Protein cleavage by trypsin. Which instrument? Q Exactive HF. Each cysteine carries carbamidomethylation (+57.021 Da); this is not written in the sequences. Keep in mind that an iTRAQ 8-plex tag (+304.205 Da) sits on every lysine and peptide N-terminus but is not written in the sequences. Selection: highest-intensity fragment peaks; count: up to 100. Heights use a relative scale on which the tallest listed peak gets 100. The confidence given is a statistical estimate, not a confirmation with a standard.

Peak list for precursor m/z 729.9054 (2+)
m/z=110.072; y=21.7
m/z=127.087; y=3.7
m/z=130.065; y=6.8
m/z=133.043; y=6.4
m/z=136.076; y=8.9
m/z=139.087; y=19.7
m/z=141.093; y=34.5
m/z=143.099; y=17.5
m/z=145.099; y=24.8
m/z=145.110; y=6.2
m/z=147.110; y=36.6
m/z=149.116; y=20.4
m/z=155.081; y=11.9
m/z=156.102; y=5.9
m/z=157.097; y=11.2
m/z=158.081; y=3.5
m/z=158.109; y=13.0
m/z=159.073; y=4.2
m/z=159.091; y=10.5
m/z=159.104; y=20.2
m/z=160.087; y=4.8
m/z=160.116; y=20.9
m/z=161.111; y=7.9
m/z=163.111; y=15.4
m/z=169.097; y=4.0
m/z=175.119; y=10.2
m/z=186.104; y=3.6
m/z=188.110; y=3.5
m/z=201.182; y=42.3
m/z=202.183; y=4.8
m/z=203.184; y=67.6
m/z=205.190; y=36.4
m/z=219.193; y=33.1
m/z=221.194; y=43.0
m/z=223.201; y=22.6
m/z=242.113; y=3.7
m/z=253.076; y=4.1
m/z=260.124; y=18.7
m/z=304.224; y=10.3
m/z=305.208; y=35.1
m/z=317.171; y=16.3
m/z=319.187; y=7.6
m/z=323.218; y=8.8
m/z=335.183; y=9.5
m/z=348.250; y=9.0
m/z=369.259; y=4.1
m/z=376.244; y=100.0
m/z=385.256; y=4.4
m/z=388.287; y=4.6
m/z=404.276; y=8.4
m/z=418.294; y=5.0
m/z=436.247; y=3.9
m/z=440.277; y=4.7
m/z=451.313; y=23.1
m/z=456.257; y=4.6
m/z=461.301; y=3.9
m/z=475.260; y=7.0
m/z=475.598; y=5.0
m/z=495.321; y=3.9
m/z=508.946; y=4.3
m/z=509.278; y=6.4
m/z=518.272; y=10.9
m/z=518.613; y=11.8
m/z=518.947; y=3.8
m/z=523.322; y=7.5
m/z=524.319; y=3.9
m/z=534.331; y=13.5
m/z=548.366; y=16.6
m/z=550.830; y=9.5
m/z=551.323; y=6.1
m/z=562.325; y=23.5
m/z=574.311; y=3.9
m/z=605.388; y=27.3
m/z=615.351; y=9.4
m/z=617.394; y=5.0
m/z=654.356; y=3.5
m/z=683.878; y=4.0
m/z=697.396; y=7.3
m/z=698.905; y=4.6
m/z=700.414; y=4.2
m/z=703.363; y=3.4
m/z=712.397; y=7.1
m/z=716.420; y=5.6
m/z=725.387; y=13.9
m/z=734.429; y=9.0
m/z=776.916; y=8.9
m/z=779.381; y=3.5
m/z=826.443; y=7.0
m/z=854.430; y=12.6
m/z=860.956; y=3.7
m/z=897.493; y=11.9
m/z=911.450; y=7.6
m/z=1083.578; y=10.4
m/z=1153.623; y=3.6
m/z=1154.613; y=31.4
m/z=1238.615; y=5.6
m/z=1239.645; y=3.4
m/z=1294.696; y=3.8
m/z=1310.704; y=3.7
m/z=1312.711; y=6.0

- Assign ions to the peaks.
  451.313 (y1 +K), 548.366 (y2 +P), 605.388 (y3 +G), 734.429 (y4 +E), 897.493 (y5 +Y), 1083.578 (y6 +W), 376.244 (b1 +A), 562.325 (b2 +W), 725.387 (b3 +Y), 854.430 (b4 +E), 911.450 (b5 +G), 716.420 (y4-H2O), 348.250 (a1), 534.331 (a2), 697.396 (a3), 136.076 (immonium Y), 159.091 (immonium W), 305.208 (whole tag)

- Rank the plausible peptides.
  AWYEGPK, good, 90%